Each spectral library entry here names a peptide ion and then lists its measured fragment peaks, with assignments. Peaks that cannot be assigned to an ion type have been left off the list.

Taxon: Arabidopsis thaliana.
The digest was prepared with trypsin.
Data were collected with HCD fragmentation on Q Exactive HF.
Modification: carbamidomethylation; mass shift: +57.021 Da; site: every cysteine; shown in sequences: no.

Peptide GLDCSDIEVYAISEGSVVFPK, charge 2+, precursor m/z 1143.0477
129.102 : 20 [y1-H2O]
147.113 : 45 [y1]
244.165 : 79 [y2]
391.234 : 61 [y3]
478.126 : 13 [internal DCSD]
648.233 : 26 [b6]
733.431 : 17 [y7]
761.305 : 20 [b7]
862.481 : 14 [y8]
890.365 : 21 [b8]
949.485 : 79 [y9]
989.427 : 20 [b9]
1062.583 : 25 [y10]
1133.617 : 53 [y11]
1296.691 : 100 [y12]
1395.769 : 38 [y13]
1524.792 : 46 [y14]
Conf.: 0.90

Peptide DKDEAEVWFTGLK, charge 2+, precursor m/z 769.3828
120.081 : 24 [imm(F)]
129.102 : 100 [y1-H2O]
130.086 : 18 [y1-NH3]
147.113 : 27 [y1]
226.119 : 72 [b2-H2O]
244.129 : 41 [b2]
317.218 : 26 [y3]
341.144 : 23 [b3-H2O]
359.156 : 51 [b3]
418.266 : 33 [y4]
488.199 : 23 [b4]
565.336 : 36 [y5]
688.278 : 8 [b6]
711.865 : 19 [y12^2]
751.414 : 49 [y6]
760.372 : 18 [precursor-H2O^2]
787.351 : 17 [b7]
850.482 : 33 [y7]
979.522 : 45 [y8]
1050.561 : 53 [y9]
1179.599 : 30 [y10]
1294.630 : 84 [y11]
Conf.: 0.99

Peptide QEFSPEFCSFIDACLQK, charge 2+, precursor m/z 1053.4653
101.072 : 17 [a1]
120.081 : 58 [imm(F)]
147.113 : 27 [y1]
227.102 : 15 [internal PE]
230.112 : 16 [a2]
240.098 : 19 [b2-H2O]
258.108 : 59 [b2]
388.149 : 15 [b3-NH3]
405.177 : 55 [b3]
474.198 : 27 [b4-H2O]
492.203 : 23 [b4]
548.288 : 17 [y4]
619.323 : 74 [y5]
734.353 : 59 [y6]
807.865 : 63 [y13^2]
847.440 : 25 [y7]
1044.468 : 32 [precursor-H2O^2]
1081.523 : 25 [y9]
1241.566 : 62 [y10]
1388.620 : 54 [y11]
1614.746 : 100 [y13]
Conf.: 0.99

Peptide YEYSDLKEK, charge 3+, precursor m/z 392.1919
129.102 : 14 [y1-H2O]
130.087 : 5 [y1-NH3]
136.076 : 100 [imm(Y)]
147.113 : 5 [y1]
223.107 : 4 [internal YS-CO]
242.186 : 3 [internal LK]
251.103 : 2 [internal YS]
258.145 : 5 [y2-H2O]
259.171 : 11 [y4^2]
265.118 : 29 [a2]
275.102 : 3 [b2-H2O]
276.156 : 6 [y2]
293.112 : 9 [b2]
360.201 : 4 [y6^2]
366.130 : 3 [internal YSD]
404.250 : 10 [y3]
441.733 : 6 [y7^2]
497.249 : 11 [y8-H2O^2]
517.336 : 7 [y4]
632.363 : 7 [y5]
719.393 : 20 [y6]
Conf.: 0.99